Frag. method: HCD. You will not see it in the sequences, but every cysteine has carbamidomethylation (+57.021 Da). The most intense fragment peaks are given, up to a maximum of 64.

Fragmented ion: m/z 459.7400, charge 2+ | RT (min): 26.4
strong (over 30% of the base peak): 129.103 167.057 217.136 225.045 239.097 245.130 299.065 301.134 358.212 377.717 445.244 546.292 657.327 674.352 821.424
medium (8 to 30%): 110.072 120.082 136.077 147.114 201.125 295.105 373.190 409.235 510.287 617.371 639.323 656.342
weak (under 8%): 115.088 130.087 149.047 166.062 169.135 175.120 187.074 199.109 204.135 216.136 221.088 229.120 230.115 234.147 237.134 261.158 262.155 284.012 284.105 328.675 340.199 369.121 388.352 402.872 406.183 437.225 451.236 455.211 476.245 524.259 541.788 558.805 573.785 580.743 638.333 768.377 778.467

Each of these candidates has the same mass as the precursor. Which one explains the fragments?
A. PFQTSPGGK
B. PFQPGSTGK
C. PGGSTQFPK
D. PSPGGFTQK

A, PFQTSPGGK.

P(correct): 99%
Fragment annotation: 217.14 = a2 | 358.21 = y4 | 821.42 = y8 | 674.35 = y7 | 657.33 = y7-17 | 546.29 = y6 | 129.10 = y1-18 | 445.24 = y5 | 245.13 = b2 | 656.34 = y7-18 | 147.11 = y1 | 120.08 = immonium F | 373.19 = b3 | 204.14 = y2 | 130.09 = y1-17 | 261.16 = y3 | 328.68 = y7-18^2 | 230.12 = int. QT | 340.20 = y4-18